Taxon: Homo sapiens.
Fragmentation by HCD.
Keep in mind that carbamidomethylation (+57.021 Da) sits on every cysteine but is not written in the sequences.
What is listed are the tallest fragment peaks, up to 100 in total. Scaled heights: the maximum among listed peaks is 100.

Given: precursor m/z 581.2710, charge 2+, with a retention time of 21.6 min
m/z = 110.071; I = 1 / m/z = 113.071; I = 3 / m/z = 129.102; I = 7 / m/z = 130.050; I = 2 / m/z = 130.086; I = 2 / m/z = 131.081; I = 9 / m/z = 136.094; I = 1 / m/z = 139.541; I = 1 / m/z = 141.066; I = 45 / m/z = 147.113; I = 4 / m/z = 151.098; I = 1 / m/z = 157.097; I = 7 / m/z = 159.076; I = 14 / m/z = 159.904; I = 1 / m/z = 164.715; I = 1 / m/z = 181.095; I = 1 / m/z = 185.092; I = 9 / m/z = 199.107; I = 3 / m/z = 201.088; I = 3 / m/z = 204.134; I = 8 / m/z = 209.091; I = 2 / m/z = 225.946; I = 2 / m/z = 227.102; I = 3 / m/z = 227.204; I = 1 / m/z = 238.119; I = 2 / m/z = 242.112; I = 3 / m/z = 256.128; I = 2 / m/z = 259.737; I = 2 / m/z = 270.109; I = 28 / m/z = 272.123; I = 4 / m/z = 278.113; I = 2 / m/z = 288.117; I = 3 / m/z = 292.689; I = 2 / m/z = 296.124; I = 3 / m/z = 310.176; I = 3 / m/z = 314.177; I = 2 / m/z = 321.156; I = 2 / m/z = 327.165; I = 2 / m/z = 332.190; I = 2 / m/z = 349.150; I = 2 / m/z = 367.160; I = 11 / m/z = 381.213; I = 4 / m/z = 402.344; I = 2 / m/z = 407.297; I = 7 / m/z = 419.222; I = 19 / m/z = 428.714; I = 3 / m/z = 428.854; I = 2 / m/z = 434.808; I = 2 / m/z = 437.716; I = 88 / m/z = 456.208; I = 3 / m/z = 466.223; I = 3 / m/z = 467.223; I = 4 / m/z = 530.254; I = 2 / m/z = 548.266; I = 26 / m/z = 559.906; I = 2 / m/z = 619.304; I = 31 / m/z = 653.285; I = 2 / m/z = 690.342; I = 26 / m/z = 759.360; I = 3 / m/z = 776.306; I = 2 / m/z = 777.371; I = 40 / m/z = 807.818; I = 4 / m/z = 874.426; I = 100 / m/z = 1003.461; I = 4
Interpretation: GTEPSAAESQGK (99%)
Modified residues: none; Calculated monoisotopic mass: 1160.5309 Da; Backbone bonds with an ion: 10 of 11; Protein match: Reticulon-1 (RTN1, Q16799); Location: 337-348; Organism: Homo sapiens; Measured neutral mass: 1160.527 Da; Order not shown by the fragments: G1-T2
Labelled peaks:
129.102,y1-18
130.086,y1-17
131.081,a2
141.066,b2-18
147.113,y1
157.097,internal PS-28
159.076,b2
185.092,internal PS
199.107,internal EP-28
201.088,internal AE
204.134,y2
209.091,internal EP-18
227.102,internal EP
238.119,internal PSA-18
256.128,internal PSA
270.109,b3-18
272.123,internal AAE
288.117,b3
327.165,internal PSAA
332.190,y3
367.160,b4-18
419.222,y4
428.714,y9-18^2+
437.716,y9^2+
456.208,internal PSAAE
530.254,y5-18
548.266,y5
619.304,y6
690.342,y7
759.360,y8-18
777.371,y8
874.426,y9
1003.461,y10